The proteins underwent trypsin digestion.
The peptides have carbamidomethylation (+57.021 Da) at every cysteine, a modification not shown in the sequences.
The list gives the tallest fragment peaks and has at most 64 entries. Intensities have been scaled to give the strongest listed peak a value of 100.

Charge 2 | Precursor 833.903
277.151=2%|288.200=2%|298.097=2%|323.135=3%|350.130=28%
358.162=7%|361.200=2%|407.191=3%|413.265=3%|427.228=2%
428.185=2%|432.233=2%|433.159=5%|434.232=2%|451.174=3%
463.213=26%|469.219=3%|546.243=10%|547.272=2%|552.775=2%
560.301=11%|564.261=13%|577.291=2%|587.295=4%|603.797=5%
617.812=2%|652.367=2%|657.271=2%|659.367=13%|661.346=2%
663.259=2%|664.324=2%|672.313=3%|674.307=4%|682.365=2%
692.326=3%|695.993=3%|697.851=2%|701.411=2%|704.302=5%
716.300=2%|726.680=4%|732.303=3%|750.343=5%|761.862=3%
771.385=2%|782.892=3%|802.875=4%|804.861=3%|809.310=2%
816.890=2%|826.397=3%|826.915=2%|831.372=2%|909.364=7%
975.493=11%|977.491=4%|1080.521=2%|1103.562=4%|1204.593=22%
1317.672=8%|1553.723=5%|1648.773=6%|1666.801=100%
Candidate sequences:
1. DAYITQGCVVQGEVK | 99%
Mods: only the fixed ones; Formula: C71H115N19O25S; Matched intensity: 66%; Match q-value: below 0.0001; Measured neutral mass: 1665.791 Da; Residues whose order the peaks leave open: D1-Y3, G7-C8, G12-K15
Ion assignments:
277.151=2% ?|288.200=2% ?|298.097=2% ?|323.135=3% ?|350.130=28% b3
358.162=7% ?|361.200=2% ?|407.191=3% ?|413.265=3% ?|427.228=2% ?
428.185=2% ?|432.233=2% y4|433.159=5% ?|434.232=2% ?|451.174=3% ?
463.213=26% b4|469.219=3% ?|546.243=10% b5-H2O|547.272=2% ?|552.775=2% ?
560.301=11% y5|564.261=13% b5|577.291=2% ?|587.295=4% ?|603.797=5% ?
617.812=2% ?|652.367=2% ?|657.271=2% ?|659.367=13% y6|661.346=2% ?
663.259=2% ?|664.324=2% a6|672.313=3% ?|674.307=4% b6-H2O|682.365=2% ?
692.326=3% b6|695.993=3% ?|697.851=2% ?|701.411=2% ?|704.302=5% ?
716.300=2% ?|726.680=4% ?|732.303=3% b7-NH3|750.343=5% ?|761.862=3% ?
771.385=2% ?|782.892=3% ?|802.875=4% ?|804.861=3% ?|809.310=2% ?
816.890=2% ?|826.397=3% ?|826.915=2% ?|831.372=2% ?|909.364=7% b8
975.493=11% y9|977.491=4% ?|1080.521=2% ?|1103.562=4% y10|1204.593=22% y11
1317.672=8% y12|1553.723=5% ?|1648.773=6% ?|1666.801=100% p